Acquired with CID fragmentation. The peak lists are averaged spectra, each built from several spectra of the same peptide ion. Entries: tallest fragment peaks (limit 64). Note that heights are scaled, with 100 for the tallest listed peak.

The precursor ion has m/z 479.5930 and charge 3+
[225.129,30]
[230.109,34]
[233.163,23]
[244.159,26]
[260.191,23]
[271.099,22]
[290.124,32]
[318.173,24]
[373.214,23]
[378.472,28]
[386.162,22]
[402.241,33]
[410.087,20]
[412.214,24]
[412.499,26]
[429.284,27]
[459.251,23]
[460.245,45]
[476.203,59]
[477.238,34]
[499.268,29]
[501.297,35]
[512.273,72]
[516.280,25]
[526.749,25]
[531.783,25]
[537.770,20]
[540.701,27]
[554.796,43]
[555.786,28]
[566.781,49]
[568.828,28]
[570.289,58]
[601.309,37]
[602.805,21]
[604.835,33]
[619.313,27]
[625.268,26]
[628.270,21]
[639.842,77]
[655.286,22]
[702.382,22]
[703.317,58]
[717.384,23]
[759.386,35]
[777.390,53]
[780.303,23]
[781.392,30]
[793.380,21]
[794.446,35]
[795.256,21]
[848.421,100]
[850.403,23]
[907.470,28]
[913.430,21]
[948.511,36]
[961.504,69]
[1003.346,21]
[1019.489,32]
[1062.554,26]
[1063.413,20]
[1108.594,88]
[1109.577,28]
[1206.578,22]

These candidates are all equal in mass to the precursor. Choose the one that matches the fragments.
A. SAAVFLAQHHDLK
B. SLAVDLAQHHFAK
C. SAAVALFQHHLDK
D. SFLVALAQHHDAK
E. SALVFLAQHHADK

The answer is SAAVFLAQHHDLK, option A. Compare the matched b and y ions: 11 for A, 0 for B, 8 for C, 1 for D and 2 for E.

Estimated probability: 99%
What each peak is:
260.191 → y2
512.273 → y4
777.390 → y6
848.421 → y7
961.504 → y8
1108.594 → y9
554.796 → y9²⁺
639.842 → y11²⁺
230.109 → b3
1062.554 → b10
531.783 → b10²⁺
759.386 → y6-H2O
907.470 → b9-H2O
318.173 → int AVF
460.245 → int FLAQ